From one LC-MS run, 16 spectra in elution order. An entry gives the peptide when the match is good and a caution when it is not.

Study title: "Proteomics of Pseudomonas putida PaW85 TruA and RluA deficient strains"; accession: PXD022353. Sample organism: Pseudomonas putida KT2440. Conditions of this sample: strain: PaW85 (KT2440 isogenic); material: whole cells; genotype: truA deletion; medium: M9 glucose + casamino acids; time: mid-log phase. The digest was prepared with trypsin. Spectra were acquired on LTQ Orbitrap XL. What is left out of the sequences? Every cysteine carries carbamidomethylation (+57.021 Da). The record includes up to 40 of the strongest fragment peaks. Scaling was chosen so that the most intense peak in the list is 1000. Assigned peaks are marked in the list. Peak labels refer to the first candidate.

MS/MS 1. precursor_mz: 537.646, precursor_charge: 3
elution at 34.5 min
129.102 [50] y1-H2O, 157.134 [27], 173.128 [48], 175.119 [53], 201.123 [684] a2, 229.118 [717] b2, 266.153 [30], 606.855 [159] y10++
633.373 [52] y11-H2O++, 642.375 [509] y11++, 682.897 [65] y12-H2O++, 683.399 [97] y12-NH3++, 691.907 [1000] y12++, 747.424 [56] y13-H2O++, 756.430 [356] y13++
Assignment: VEVAVEKNDRKPVK
Reliability: good
Calculated mass: 1609.9152 Da
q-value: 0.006
Organism: Pseudomonas putida
Order not shown by the fragments: V5-K14

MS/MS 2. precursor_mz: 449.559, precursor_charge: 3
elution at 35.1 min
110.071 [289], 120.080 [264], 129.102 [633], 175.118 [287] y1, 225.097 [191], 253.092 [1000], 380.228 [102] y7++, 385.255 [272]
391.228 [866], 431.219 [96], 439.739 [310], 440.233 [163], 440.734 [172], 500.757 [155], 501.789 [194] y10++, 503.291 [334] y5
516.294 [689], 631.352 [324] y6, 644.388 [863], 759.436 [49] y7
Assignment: NDDGSVKQGSLAR
Reliability: good
Calculated mass: 1345.6586 Da
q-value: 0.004
Organism: Pseudomonas putida
Order not shown by the fragments: N1-D3, G4-V6, G9-A12

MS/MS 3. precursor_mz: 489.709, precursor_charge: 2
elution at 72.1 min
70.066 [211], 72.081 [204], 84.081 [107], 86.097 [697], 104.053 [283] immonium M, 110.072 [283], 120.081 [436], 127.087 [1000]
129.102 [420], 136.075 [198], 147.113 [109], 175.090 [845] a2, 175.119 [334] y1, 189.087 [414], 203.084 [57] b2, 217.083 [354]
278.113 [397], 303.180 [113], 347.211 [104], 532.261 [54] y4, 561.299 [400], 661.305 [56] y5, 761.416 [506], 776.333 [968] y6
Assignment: AMDENGWR
Reliability: firm
Calculated mass: 977.4025 Da
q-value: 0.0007
Organism: Pseudomonas putida
Order not shown by the fragments: A1-M2, N5-W7

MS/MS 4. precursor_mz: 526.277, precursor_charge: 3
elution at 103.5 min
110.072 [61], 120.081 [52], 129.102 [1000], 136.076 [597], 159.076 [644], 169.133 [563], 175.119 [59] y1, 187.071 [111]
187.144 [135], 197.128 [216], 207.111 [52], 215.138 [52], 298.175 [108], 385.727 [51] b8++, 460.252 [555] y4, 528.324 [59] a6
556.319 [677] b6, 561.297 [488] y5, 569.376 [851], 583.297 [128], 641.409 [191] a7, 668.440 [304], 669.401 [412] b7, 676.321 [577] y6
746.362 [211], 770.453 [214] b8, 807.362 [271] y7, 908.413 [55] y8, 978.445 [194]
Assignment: RGLTGALTMDTPSTR
Reliability: firm
Calculated mass: 1575.8039 Da
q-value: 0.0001
Organism: Pseudomonas putida
Order not shown by the fragments: R1-A6, P12-T14

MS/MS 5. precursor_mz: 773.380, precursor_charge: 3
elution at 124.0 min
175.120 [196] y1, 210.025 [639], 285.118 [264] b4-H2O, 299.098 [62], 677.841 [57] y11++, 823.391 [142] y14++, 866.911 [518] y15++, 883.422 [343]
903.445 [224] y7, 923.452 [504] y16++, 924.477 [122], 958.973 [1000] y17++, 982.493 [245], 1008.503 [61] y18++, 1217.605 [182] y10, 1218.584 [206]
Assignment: GSASVALSYGAHSNLCVNQINR
Reliability: good
Calculated mass: 2317.1233 Da
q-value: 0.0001
Organism: Pseudomonas putida
Order not shown by the fragments: G1-S4, Y9-A11, S13-L15, C16-N21

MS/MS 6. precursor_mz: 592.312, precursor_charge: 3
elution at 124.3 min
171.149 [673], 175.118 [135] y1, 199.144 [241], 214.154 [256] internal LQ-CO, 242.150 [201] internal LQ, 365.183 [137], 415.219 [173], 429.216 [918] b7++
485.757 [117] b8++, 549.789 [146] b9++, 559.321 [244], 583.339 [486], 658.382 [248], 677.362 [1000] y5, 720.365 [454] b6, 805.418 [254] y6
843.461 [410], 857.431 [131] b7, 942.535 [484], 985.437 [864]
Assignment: ARTYLDHLQPEYLR
Reliability: good
Calculated mass: 1773.9162 Da
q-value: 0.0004
Organism: Pseudomonas putida
Order not shown by the fragments: A1-D6, P10-L13

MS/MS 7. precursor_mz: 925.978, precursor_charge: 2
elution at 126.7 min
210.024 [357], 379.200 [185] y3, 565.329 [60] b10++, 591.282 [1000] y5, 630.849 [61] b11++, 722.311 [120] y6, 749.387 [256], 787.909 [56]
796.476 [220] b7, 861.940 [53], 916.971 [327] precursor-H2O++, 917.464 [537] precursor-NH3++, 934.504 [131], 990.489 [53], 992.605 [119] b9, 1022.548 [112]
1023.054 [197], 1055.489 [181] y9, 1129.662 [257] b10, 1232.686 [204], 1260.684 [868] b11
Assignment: LRVEQGLPVHMPDTMK
Reliability: good
Calculated mass: 1849.9543 Da
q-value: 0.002
Organism: Pseudomonas putida
Order not shown by the fragments: L1-L7, P8-V9, P12-D13, T14-K16

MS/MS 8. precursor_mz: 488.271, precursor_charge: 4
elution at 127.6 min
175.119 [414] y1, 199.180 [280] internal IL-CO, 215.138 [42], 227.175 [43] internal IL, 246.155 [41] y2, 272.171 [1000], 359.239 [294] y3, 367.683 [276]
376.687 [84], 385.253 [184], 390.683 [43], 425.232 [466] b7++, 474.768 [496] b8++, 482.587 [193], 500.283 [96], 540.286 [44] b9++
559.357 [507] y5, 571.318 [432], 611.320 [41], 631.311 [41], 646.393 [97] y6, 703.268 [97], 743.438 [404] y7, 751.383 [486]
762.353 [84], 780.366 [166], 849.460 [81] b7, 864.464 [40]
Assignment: KVHNELQVMQPSSILAR
Reliability: good
Close rivals: KVHNEIQVMQPSSILAR - speculative
Calculated mass: 1949.0517 Da
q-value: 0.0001
Organism: Pseudomonas putida
Order not shown by the fragments: K1-Q7, S13-I14

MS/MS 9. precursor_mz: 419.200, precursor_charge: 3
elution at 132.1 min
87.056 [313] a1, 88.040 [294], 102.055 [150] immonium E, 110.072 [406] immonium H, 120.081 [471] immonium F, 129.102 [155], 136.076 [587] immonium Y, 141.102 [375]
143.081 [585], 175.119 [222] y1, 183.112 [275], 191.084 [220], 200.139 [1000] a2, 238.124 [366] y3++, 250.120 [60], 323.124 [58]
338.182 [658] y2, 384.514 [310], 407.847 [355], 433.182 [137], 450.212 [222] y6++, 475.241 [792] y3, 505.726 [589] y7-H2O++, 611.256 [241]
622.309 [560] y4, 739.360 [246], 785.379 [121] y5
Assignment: NLENYFHYR
Reliability: firm
Calculated mass: 1254.5782 Da
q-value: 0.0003
Organism: Pseudomonas putida
Order not shown by the fragments: N1-E3

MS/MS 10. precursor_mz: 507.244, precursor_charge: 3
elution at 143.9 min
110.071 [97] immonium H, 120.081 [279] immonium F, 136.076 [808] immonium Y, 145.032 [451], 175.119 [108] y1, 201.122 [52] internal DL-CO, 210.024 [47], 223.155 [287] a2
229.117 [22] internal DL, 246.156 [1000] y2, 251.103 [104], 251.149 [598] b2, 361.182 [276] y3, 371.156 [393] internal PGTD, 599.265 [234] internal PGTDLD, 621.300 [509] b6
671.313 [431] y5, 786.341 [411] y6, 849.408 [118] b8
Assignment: HLPGTDLDYFDAR
Reliability: firm
Calculated mass: 1518.7103 Da
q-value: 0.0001
Organism: Pseudomonas putida
Order not shown by the fragments: H1-L2, P3-D6, Y9-F10

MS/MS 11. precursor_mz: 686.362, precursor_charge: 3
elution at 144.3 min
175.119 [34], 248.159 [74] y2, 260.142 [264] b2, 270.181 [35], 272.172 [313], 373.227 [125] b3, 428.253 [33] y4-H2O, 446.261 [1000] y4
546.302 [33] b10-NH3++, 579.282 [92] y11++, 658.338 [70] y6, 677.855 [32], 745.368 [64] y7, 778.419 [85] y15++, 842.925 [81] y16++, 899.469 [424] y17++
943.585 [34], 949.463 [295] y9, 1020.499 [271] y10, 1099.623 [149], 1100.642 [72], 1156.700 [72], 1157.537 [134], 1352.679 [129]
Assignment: MKLETLAIHAGFSPDPTTK
Reliability: tentative
Close rivals: MKLETLALHAGFSPDPTTK - tentative

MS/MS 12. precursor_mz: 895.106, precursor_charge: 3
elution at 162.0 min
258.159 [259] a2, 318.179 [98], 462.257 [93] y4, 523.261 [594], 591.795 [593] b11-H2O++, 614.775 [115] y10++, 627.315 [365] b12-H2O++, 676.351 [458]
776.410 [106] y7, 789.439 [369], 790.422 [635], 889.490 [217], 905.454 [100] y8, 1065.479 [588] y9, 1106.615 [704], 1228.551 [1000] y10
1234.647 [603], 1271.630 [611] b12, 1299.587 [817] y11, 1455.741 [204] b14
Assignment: WVEADRTLAASALAYCEGKESLDK
Reliability: good
Calculated mass: 2682.2959 Da
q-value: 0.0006
Organism: Pseudomonas putida
Order not shown by the fragments: W1-A12, G18-E20, S21-K24

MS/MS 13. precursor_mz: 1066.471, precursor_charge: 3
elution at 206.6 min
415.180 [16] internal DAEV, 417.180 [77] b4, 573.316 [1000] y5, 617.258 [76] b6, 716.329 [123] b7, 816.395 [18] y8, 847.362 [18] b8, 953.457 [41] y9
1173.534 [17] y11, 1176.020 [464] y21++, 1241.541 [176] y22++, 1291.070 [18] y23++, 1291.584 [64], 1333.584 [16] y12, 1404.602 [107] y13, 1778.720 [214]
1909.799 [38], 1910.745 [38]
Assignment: MGLDAEVMPYIDCANIACGYHAGDPGIMR
Reliability: good
Calculated mass: 3196.3909 Da
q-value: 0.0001
Organism: Pseudomonas putida
Order not shown by the fragments: M1-D4, A5-E6, P9-I16, G19-Y20, A22-D24, P25-R29

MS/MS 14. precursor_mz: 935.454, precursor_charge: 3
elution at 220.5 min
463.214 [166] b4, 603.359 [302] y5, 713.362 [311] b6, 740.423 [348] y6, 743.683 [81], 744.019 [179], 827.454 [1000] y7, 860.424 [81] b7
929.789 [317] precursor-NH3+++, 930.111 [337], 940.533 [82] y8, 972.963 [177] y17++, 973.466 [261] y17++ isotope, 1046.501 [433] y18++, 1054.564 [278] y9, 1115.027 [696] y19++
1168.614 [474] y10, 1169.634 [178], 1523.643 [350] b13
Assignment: VSEFIHFACTSEDINNLSHALMLR
Reliability: good
Calculated mass: 2803.3422 Da
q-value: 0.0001
Organism: Pseudomonas putida
Order not shown by the fragments: V1-F4, A8-D13, A20-R24

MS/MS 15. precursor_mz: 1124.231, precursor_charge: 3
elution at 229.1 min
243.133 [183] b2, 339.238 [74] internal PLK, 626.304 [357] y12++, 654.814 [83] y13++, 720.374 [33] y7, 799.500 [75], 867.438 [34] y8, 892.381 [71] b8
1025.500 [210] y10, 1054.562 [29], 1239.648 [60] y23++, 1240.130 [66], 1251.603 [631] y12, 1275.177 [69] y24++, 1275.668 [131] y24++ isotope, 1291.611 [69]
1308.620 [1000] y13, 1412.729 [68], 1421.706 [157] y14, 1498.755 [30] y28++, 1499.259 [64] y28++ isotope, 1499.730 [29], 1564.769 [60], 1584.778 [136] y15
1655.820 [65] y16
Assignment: EIMSSCLALEEPLKIAYLGPEGTFTQAAAMK as its M+1 isotope
Reliability: good
Calculated mass: 3368.6706 Da
Order not shown by the fragments: E1-I2, S4-L7, L9-I15, P20-E21, G22-T23, T25-K31

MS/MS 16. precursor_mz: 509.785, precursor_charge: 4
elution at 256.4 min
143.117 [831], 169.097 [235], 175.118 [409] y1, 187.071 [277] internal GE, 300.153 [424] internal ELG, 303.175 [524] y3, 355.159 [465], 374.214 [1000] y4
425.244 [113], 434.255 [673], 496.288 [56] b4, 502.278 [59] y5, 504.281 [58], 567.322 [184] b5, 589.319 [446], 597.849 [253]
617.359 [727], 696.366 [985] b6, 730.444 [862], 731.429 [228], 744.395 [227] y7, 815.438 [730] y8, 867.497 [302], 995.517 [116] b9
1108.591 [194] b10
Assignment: RPELAELGELIAELQAGAR
Reliability: firm
Calculated mass: 2035.1062 Da
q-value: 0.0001
Organism: Pseudomonas putida
Order not shown by the fragments: R1-L4, L7-E9, E13-L14, G17-A18